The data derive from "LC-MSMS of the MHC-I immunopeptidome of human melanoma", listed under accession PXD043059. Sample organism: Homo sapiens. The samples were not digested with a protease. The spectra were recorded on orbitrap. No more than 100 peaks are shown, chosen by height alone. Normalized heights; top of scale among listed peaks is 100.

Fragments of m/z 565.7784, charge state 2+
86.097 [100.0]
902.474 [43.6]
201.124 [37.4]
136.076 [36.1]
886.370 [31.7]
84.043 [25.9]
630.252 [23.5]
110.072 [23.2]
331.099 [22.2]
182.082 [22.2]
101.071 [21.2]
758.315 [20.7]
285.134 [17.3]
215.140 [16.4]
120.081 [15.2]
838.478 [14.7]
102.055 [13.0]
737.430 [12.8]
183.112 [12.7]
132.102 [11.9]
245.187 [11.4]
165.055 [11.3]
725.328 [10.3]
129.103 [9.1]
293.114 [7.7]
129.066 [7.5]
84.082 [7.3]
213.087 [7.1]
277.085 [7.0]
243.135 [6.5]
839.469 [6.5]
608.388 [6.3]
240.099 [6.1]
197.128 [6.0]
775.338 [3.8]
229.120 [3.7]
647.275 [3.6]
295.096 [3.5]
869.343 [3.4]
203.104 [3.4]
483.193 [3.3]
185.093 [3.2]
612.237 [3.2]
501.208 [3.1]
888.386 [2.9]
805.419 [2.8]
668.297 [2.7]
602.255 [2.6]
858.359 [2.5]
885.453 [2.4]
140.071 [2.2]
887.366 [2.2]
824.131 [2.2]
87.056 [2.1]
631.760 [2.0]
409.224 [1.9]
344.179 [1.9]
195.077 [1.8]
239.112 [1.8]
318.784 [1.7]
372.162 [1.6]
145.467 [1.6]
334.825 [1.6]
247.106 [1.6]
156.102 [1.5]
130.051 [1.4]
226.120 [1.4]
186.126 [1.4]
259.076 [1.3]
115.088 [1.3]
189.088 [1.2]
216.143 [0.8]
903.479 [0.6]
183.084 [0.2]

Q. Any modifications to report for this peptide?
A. None.

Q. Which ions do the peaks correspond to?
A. 132.10 (y1) | 245.19 (y2) | 285.13 (b2) | 372.16 (b3) | 501.21 (b4) | 630.25 (b5) | 758.32 (b6) | 886.37 (b7) | 483.19 (b4-H2O) | 612.24 (b5-H2O) | 869.34 (b7-NH3) | 602.26 (a5) | 84.04 (imm E-H2O) | 86.10 (imm L/I) | 101.07 (imm Q) | 102.06 (imm E) | 110.07 (imm H) | 120.08 (imm F) | 887.37 (b7 13C)

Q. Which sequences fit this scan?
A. FHSEEQQLL (prob. 99%)

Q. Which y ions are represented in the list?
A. y1 and y2.

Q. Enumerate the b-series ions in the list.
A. b2, b3, b4, b5, b6 and b7.